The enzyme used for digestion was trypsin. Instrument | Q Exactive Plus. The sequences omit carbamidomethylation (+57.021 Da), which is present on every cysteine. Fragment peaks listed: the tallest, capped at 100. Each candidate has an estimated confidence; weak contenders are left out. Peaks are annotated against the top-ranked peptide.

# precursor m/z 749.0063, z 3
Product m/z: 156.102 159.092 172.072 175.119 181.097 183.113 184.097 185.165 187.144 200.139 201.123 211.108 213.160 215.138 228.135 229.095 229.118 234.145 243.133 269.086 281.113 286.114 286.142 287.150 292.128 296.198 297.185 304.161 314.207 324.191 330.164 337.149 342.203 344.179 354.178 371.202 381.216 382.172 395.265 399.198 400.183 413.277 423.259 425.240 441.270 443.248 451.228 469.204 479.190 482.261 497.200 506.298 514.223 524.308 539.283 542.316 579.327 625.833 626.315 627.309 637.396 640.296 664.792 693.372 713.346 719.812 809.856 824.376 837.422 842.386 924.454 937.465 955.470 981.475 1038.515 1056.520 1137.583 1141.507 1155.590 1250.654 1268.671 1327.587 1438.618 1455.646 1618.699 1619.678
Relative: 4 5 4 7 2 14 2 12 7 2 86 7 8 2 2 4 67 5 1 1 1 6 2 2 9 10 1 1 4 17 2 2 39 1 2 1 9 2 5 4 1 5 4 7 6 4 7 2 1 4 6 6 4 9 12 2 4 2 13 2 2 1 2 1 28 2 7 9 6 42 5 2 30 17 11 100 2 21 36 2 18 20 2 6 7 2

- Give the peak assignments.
  175.119 [y1], 304.161 [y2], 451.228 [y3], 579.327 [y4], 693.372 [y5], 837.422 [y7], 924.454 [y8], 981.475 [y9], 1141.507 [y10], 1327.587 [y11], 1455.646 [y12], 1618.699 [y13], 809.856 [y13(2+)], 229.118 [b2], 286.142 [b3], 400.183 [b4], 514.223 [b5], 627.309 [b6], 1438.618 [y12-17], 719.812 [y12-17(2+)], 211.108 [b2-18], 382.172 [b4-18], 497.200 [b5-17], 201.123 [a2], 286.114 [int(GNN)], 399.198 [int(LGNN)], 159.092 [imm. W]

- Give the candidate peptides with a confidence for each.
  DLGNNIYQWCGSGSNKFER, high

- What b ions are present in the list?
  b2, b3, b4, b5 and b6.

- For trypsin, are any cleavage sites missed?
  The enzyme failed to cut after K16, giving a count of 1.

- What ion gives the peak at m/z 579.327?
  At m/z 579.327: y4, corresponding to the last 4 residues (KFER), charge 1+.